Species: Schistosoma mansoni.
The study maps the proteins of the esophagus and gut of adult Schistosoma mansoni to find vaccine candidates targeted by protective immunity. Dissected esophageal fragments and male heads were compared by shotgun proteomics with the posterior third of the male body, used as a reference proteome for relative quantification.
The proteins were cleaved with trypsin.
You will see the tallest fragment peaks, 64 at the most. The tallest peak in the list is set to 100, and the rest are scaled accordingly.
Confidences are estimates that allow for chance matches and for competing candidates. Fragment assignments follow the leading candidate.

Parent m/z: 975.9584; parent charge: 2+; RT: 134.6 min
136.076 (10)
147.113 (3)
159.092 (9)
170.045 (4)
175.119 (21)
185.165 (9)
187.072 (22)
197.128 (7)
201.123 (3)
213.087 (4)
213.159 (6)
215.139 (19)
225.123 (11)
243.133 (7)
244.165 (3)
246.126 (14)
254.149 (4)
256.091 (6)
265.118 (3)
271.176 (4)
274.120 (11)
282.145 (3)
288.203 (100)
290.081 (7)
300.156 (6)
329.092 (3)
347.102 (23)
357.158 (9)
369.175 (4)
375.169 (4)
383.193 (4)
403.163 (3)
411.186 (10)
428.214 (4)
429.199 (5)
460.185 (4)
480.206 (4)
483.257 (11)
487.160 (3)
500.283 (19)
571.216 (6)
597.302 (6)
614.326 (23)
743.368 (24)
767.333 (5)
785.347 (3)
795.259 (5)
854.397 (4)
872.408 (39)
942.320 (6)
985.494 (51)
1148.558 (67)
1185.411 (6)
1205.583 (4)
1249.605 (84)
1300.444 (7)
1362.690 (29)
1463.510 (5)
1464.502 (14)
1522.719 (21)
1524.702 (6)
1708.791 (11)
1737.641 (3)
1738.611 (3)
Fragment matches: {"imm. Y": 136.076, "y1": 175.119, "int GE": 187.072, "int PD": 213.087, "a2": 215.139, "b2-H2O": 225.123, "b2": 243.133, "int C(cam)L-CO": 246.126, "int TY": 265.118, "y2-NH3": 271.176, "int C(cam)L": 274.120, "b3-H2O": 282.145, "y2": 288.203, "int EC(cam)": 290.081, "b3": 300.156, "int GEC(cam)-H2O": 329.092, "int GEC(cam)": 347.102, "int C(cam)LT-H2O": 357.158, "int C(cam)LT": 375.169, "int EC(cam)L": 403.163, "b4-H2O": 411.186, "b4": 429.199, "int LGEC(cam)": 460.185, "y4-NH3": 483.257, "y4": 500.283, "b5-H2O": 571.216, "y5-NH3": 597.302, "y5": 614.326, "y6": 743.368, "b7-H2O": 785.347, "y7-H2O": 854.397, "y7": 872.408, "y8": 985.494, "y9": 1148.558, "y10": 1249.605, "y11": 1362.690, "y12": 1522.719, "y14": 1708.791}
Match: ELGEC(cam)LTYLEENPDIR [confident, 99%]
Molecular formula: C83H131N21O31S
Calculated monoisotopic mass: 1949.9041 Da
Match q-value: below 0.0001